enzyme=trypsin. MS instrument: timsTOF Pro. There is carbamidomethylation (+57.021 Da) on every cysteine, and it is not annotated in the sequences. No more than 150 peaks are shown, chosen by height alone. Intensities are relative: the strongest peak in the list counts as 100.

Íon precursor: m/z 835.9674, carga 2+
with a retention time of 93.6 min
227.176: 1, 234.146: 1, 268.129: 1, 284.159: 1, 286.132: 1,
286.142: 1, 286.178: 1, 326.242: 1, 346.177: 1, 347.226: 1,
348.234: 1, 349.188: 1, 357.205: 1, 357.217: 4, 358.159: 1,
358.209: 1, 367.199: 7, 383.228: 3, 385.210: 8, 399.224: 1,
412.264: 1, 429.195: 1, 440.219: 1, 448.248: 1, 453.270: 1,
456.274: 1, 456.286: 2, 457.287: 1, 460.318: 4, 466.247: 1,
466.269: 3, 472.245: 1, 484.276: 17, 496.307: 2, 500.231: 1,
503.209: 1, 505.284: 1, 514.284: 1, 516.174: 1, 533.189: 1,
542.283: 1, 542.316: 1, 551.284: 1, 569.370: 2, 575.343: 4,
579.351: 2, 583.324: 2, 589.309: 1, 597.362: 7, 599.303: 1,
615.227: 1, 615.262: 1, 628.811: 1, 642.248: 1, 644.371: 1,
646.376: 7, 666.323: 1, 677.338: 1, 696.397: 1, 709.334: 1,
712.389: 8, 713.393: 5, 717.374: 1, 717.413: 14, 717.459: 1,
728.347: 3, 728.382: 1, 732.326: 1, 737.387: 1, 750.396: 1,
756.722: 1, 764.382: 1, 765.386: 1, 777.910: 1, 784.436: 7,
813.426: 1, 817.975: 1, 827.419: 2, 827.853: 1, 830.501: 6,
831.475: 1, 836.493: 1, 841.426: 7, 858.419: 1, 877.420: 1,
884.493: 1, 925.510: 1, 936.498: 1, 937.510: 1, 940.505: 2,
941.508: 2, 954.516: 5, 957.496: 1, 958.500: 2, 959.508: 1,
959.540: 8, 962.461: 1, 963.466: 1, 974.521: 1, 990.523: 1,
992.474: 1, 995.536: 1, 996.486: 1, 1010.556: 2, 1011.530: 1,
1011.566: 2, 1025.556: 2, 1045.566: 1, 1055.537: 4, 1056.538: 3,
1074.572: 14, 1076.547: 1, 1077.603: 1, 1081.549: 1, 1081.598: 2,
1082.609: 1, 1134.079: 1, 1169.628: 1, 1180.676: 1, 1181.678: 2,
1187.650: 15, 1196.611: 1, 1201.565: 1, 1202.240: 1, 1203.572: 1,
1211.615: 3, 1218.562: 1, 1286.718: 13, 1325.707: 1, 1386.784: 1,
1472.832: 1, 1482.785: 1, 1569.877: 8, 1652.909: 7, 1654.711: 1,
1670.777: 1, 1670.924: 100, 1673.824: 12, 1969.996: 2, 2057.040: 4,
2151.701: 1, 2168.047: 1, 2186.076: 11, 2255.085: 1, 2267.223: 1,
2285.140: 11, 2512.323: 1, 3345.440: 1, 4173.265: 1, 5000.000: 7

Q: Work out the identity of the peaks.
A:
* 234.15 = y2+
* 347.23 = y3+
* 460.32 = y4+
* 575.34 = y5+
* 646.38 = y6+
* 717.41 = y7+
* 830.50 = y8+
* 959.54 = y9+
* 1074.57 = y10+
* 1187.65 = y11+
* 1286.72 = y12+
* 1472.83 = y14+
* 1569.88 = y15+
* 286.14 = b3+
* 385.21 = b4+
* 484.28 = b5+
* 597.36 = b6+
* 712.39 = b7+
* 841.43 = b8+
* 954.52 = b9+
* 1025.56 = b10+
* 1211.62 = b12+
* 1169.63 = y11-H2O+
* 268.13 = b3-H2O+
* 367.20 = b4-H2O+
* 466.27 = b5-H2O+
* 579.35 = b6-H2O+
* 936.50 = b9-H2O+
* 456.29 = a5+
* 569.37 = a6+
* 1670.92 = precursor+
* 227.18 = IL internal
* 284.16 = PSV internal
* 286.18 = SVV internal
* 358.16 = IDE internal
* 383.23 = PSVV internal
* 429.20 = DELA internal
* 457.29 = a5+ isotope
* 713.39 = b7+ isotope

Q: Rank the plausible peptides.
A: TPSVVIDELAADILSK
Match probability: 99%

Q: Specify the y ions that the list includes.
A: y2, y3, y4, y5, y6, y7, y8, y9, y10, y11, y12, y14 and y15.

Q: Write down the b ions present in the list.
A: b3, b4, b5, b6, b7, b8, b9, b10 and b12.

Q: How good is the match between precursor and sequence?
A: Compared with the calculated m/z (835.9642), the error amounts to +3.8 ppm.